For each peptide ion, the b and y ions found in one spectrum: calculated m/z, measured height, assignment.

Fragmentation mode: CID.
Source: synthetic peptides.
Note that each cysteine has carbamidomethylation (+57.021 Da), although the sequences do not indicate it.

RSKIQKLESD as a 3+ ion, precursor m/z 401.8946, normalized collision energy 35
  m/z 134.045: 27.7 "y1"
  m/z 221.077: 48.2 "y2"
  m/z 243.163: 19.3 "b4^2"
  m/z 244.140: 7.2 "b2"
  m/z 296.153: 1.2 "y5^2"
  m/z 307.193: 6.0 "b5^2"
  m/z 350.119: 3.6 "y3"
  m/z 360.182: 8.4 "y6^2"
  m/z 371.240: 20.5 "b6^2"
  m/z 372.235: 71.1 "b3"
  m/z 416.724: 13.3 "y7^2"
  m/z 427.782: 32.5 "b7^2"
  m/z 463.203: 12.0 "y4"
  m/z 480.772: 6.0 "y8^2"
  m/z 485.319: 14.5 "b4"
  m/z 492.303: 100.0 "b8^2"
  m/z 524.288: 7.2 "y9^2"
  m/z 535.819: 85.5 "b9^2"
  m/z 591.298: 18.1 "y5"
  m/z 613.378: 12.0 "b5"
  m/z 719.357: 12.0 "y6"
  m/z 741.473: 4.8 "b6"
  m/z 832.441: 2.4 "y7"

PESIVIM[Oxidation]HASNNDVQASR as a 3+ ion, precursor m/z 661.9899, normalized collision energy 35
  m/z 227.103: 12.0 "b2"
  m/z 262.151: 2.0 "y2"
  m/z 314.135: 6.0 "b3"
  m/z 333.188: 4.0 "y3"
  m/z 427.219: 5.0 "b4"
  m/z 452.218: 2.0 "y8^2"
  m/z 461.247: 9.0 "y4"
  m/z 462.236: 8.0 "b8^2"
  m/z 497.755: 15.0 "b9^2"
  m/z 526.287: 6.0 "b5"
  m/z 531.252: 3.0 "y10^2"
  m/z 541.271: 4.0 "b10^2"
  m/z 560.315: 12.0 "y5"
  m/z 598.292: 7.0 "b11^2"
  m/z 599.782: 13.0 "y11^2"
  m/z 639.371: 5.0 "b6"
  m/z 655.314: 5.0 "b12^2"
  m/z 673.299: 7.0 "y12^2"
  m/z 675.342: 4.0 "y6"
  m/z 712.827: 11.0 "b13^2"
  m/z 729.841: 16.0 "y13^2"
  m/z 762.362: 2.0 "b14^2"
  m/z 779.376: 38.0 "y14^2"
  m/z 786.407: 2.0 "b7"
  m/z 789.385: 5.0 "y7"
  m/z 826.391: 1.0 "b15^2"
  m/z 835.918: 15.0 "y15^2"
  m/z 861.909: 2.0 "b16^2"
  m/z 879.434: 100.0 "y16^2"
  m/z 903.428: 7.0 "y8"
  m/z 923.466: 2.0 "b8"
  m/z 943.955: 16.0 "y17^2"
  m/z 990.460: 17.0 "y9"
  m/z 1061.497: 6.0 "y10"
  m/z 1081.535: 1.0 "b10"
  m/z 1198.556: 3.0 "y11"

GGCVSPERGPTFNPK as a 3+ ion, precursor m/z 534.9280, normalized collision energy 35
  m/z 275.081: 22.0 "b3"
  m/z 352.192: 3.0 "y6^2"
  m/z 374.149: 13.0 "b4"
  m/z 422.193: 2.0 "b8^2"
  m/z 450.703: 2.0 "b9^2"
  m/z 458.754: 1.0 "y8^2"
  m/z 461.181: 10.0 "b5"
  m/z 523.275: 7.0 "y9^2"
  m/z 571.801: 36.0 "y10^2"
  m/z 606.325: 6.0 "y5"
  m/z 615.317: 92.0 "y11^2"
  m/z 664.852: 100.0 "y12^2"
  m/z 680.309: 1.0 "b13^2"
  m/z 687.277: 3.0 "b7"
  m/z 703.377: 4.0 "y6"
  m/z 744.867: 6.0 "y13^2"
  m/z 760.399: 2.0 "y7"

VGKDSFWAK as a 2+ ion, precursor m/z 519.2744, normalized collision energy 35
  m/z 147.113: 2.0 "y1"
  m/z 157.097: 2.0 "b2"
  m/z 200.613: 3.0 "b4^2"
  m/z 218.150: 8.0 "y2"
  m/z 244.129: 2.0 "b5^2"
  m/z 276.152: 1.0 "y4^2"
  m/z 285.192: 6.0 "b3"
  m/z 400.219: 19.0 "b4"
  m/z 404.229: 11.0 "y3"
  m/z 410.703: 1.0 "b7^2"
  m/z 441.229: 73.0 "y7^2"
  m/z 446.222: 7.0 "b8^2"
  m/z 469.740: 100.0 "y8^2"
  m/z 487.251: 23.0 "b5"
  m/z 551.298: 8.0 "y4"
  m/z 634.320: 7.0 "b6"
  m/z 638.330: 36.0 "y5"
  m/z 753.357: 71.0 "y6"
  m/z 820.399: 10.0 "b7"
  m/z 881.452: 8.0 "y7"
  m/z 891.436: 21.0 "b8"
  m/z 938.473: 14.0 "y8"

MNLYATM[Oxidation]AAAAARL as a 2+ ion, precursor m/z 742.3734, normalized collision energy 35
  m/z 246.091: 7.0 "b2"
  m/z 288.203: 17.0 "y2"
  m/z 359.175: 30.0 "b3"
  m/z 430.277: 28.0 "y4"
  m/z 446.239: 3.0 "y9^2"
  m/z 501.314: 31.0 "y5"
  m/z 522.238: 6.0 "b4"
  m/z 563.290: 4.0 "y11^2"
  m/z 572.352: 14.0 "y6"
  m/z 593.275: 9.0 "b5"
  m/z 619.832: 23.0 "y12^2"
  m/z 643.389: 20.0 "y7"
  m/z 676.853: 100.0 "y13^2"
  m/z 694.323: 12.0 "b6"
  m/z 790.424: 8.0 "y8"
  m/z 841.358: 7.0 "b7"
  m/z 891.472: 28.0 "y9"
  m/z 912.395: 6.0 "b8"
  m/z 962.509: 33.0 "y10"
  m/z 983.432: 15.0 "b9"
  m/z 1054.470: 22.0 "b10"
  m/z 1125.507: 32.0 "b11"
  m/z 1196.544: 21.0 "b12"
  m/z 1238.656: 8.0 "y12"